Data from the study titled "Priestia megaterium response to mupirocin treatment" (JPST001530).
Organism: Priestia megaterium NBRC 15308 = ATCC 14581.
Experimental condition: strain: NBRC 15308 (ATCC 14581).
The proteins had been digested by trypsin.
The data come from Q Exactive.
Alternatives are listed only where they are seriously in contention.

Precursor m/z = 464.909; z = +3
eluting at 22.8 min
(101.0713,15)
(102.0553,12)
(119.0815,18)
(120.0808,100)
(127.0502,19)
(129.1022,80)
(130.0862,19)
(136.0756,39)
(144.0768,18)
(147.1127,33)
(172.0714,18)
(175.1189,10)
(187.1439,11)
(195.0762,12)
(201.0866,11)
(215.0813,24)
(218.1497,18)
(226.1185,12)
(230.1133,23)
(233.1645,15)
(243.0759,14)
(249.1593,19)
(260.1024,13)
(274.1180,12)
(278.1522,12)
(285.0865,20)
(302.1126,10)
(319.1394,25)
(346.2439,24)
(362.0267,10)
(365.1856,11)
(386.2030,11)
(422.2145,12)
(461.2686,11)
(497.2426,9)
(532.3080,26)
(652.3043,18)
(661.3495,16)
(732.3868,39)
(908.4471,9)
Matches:
  NGFITQAEADKAK | 99%
Modifications: none; Theoretical neutral mass: 1391.7045 Da; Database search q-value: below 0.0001; Source protein: Penicillin-binding protein 1A/1B (ponA, A0A0B6AZ34); Measured neutral mass: 1391.705 Da; Residues whose order the peaks leave open: N1-G2, I4-Q6
Matched peaks: {"imm. Q": 101.0713, "imm. E": 102.0553, "imm. F": 120.0808, "y1-H2O": 129.1022, "y1-NH3": 130.0862, "a2": 144.0768, "y1": 147.1127, "b2": 172.0714, "internal AE": 201.0866, "y2": 218.1497, "internal TQ": 230.1133, "b3-NH3": 302.1126, "b3": 319.1394, "y3": 346.2439, "internal ADKA": 386.2030, "y8-NH3^2": 422.2145, "y4": 461.2686, "y5": 532.3080, "y6": 661.3495, "y7": 732.3868}